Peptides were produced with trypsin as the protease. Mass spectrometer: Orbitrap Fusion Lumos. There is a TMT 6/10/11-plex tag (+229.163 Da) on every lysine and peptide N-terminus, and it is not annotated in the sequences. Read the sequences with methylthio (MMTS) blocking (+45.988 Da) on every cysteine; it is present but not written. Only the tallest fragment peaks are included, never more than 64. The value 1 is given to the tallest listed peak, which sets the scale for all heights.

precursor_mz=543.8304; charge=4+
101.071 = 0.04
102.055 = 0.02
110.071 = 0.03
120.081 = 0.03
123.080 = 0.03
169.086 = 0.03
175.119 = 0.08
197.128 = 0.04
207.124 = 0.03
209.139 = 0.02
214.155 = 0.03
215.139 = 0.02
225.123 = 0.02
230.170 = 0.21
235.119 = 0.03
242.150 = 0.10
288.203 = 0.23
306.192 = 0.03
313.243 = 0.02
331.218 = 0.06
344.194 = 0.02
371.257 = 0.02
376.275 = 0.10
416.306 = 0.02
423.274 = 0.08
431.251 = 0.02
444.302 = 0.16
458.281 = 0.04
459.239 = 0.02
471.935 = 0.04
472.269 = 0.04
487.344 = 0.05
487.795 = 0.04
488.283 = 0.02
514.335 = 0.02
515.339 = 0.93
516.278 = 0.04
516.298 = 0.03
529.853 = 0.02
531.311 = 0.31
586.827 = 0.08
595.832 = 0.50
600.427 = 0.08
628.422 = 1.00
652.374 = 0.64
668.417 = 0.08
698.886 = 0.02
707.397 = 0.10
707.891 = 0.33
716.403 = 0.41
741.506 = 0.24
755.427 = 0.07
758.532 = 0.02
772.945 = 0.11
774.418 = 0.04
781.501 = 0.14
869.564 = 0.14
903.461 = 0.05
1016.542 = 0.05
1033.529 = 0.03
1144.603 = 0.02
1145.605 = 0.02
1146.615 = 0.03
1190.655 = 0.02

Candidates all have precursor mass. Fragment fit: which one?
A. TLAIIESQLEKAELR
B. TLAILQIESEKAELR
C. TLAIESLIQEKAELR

Answer: B
Count the b and y ions that match: 12 for A, 17 for B and 10 for C.

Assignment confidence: confident
Marked peaks: {"immonium Q": 101.071, "immonium E": 102.055, "y1": 175.119, "int. LQ-CO": 214.155, "intact tag": 230.170, "int. LQ": 242.150, "y2": 288.203, "b1": 331.218, "a2": 416.306, "y5++": 423.274, "b2": 444.302, "a3": 487.344, "y6++": 487.795, "y4": 488.283, "b3": 515.339, "y7++": 531.311, "y8-H2O++": 586.827, "y8++": 595.832, "a4": 600.427, "b4": 628.422, "y9++": 652.374, "y10-H2O++": 707.397, "y10-NH3++": 707.891, "y10++": 716.403, "b5": 741.506, "y11++": 772.945, "b6": 869.564, "y8": 1190.655}